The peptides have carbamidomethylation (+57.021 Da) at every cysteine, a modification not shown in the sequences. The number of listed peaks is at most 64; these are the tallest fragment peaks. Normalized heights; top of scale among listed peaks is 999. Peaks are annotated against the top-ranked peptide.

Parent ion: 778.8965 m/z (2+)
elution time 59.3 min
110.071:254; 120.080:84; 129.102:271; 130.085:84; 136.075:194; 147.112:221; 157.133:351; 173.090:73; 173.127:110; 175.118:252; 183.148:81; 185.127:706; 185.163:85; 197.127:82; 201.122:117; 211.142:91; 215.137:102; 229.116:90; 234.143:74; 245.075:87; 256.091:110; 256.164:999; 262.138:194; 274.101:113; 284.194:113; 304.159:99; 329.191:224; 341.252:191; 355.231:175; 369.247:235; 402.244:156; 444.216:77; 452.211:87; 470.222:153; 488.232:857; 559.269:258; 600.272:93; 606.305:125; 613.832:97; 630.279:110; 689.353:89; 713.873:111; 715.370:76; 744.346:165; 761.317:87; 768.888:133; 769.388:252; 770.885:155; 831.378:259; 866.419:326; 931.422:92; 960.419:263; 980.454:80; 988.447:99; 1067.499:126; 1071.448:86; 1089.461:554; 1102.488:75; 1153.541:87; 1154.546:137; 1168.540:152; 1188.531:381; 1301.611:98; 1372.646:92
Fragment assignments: [(147.112, "y1 +K"), (262.138, "y2 +D"), (488.232, "y4 +PE"), (559.269, "y5 +A"), (744.346, "y7 +GQ"), (831.378, "y8 +S"), (960.419, "y9 +E"), (1089.461, "y10 +E"), (1188.531, "y11 +V"), (1301.611, "y12 +L"), (1372.646, "y13 +A"), (185.127, "b2 +AL"), (256.164, "b3 +A"), (369.247, "b4 +L"), (129.102, "y1-H2O"), (130.085, "y1-NH3"), (470.222, "y4-H2O"), (1071.448, "y10-H2O"), (157.133, "a2"), (341.252, "a4"), (201.122, "internal VE-CO"), (229.116, "internal VE"), (245.075, "internal ED"), (284.194, "internal ALV")]
Proposed peptide: ALALVEESGQAPEDK, probability 99%
Mods: none
Elemental formula: C66H109N17O26
Precursor error: +3.5 ppm
Bonds covered: 11 of 14
Protein: Zmp:0000000624 (C7orf50, A0A671WJ01)
Species: Sparus aurata
Measured neutral mass: 1555.778 Da
Residues whose order the peaks leave open: A1-L2, G9-Q10, P12-E13
Apparently also in the isolation window: EGSLTSNPYSGDLSK (2+, m/z 777.87): y2 234.143, b3 274.101, y6 606.305, y8 866.419, y10 1067.499, y11 1168.540

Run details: This sample is of Sparus aurata origin. Experimental condition: material: skin mucus; treatment: hypoxia. Enzyme: trypsin. Acquisition instrument: Q Exactive.